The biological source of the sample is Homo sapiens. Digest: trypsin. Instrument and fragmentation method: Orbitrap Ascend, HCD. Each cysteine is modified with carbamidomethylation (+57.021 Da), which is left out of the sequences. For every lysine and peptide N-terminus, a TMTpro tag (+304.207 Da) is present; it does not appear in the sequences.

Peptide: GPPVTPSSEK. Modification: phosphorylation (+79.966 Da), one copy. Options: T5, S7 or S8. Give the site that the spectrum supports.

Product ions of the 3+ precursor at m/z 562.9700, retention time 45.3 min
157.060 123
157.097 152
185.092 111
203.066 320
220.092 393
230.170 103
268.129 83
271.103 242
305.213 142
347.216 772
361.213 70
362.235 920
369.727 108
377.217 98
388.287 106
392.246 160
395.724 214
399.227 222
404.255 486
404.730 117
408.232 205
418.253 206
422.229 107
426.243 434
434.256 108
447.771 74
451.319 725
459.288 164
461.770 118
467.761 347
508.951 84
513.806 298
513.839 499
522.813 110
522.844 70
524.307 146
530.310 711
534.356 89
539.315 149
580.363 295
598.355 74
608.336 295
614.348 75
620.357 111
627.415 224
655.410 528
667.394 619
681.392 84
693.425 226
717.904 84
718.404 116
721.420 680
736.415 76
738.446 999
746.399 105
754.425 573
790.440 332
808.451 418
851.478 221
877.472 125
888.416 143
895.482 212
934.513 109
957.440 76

The modification is located at T5, i.e. GPPVT[+79.9663]PSSEK. The modification must be on T5, not on S7, to fit y5++ at 426.243, y4 at 754.425 and y5 at 851.478. When tested against y5++ at 426.243, y3 at 667.394 and y4 at 754.425, the placement at T5 holds and the placement at S8 does not.

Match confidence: 99%
Assignments: 157.10 -> int. PS-CO, 185.09 -> int. PS, 305.21 -> whole tag, 362.24 -> b1, 426.24 -> y5++, 451.32 -> y1, 459.29 -> b2, 467.76 -> y6-H3PO4++, 530.31 -> parent-H3PO4+++, 580.36 -> y2, 614.35 -> y9-H3PO4++, 627.42 -> a4, 655.41 -> b4, 667.39 -> y3, 736.42 -> y4-H2O, 738.45 -> b5-H3PO4, 754.43 -> y4, 851.48 -> y5, 934.51 -> y6-H3PO4